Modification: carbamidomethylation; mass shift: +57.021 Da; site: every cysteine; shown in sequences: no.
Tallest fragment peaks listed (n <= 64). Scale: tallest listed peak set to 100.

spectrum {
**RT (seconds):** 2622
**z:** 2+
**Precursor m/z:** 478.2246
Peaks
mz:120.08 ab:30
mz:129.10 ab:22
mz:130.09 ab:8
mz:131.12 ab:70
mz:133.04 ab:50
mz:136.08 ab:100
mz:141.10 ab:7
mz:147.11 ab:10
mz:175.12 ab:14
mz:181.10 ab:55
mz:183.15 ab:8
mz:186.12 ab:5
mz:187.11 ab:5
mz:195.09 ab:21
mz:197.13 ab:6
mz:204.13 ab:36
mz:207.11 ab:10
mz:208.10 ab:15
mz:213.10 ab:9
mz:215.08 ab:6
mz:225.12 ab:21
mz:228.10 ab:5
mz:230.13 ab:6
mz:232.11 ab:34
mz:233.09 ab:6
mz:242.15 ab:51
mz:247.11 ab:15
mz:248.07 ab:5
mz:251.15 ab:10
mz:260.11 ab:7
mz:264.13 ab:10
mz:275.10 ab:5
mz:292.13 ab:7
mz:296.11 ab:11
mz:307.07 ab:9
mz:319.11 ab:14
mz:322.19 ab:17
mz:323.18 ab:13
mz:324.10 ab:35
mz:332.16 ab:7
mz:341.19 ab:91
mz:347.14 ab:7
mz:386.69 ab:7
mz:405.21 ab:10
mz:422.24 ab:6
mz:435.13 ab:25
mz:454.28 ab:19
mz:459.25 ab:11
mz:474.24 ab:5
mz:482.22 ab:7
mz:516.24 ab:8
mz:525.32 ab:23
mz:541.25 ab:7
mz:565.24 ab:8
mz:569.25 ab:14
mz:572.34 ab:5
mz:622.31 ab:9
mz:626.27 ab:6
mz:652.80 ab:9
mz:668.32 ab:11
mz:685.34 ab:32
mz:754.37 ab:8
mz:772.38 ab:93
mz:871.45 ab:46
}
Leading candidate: EGFYHFR, probability 90%
Formula: C46H58N12O11
Calculated mass: 954.4348 Da
Share of listed intensity explained: 15%
Cleavages seen: 4 of 6
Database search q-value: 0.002
Precursor neutral mass: 954.435 Da
Fragment annotation:
- F immonium, 120.08
- Y immonium, 136.08
- y1, 175.12
- y2, 322.19
- y3, 459.25
- y4, 622.31

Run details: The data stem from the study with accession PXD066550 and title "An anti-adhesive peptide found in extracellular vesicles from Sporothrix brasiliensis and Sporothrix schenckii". The sample is from Sporothrix sp. Proteins were proteolysed with trypsin. Fragmentation: HCD; instrument: Orbitrap Exploris 480.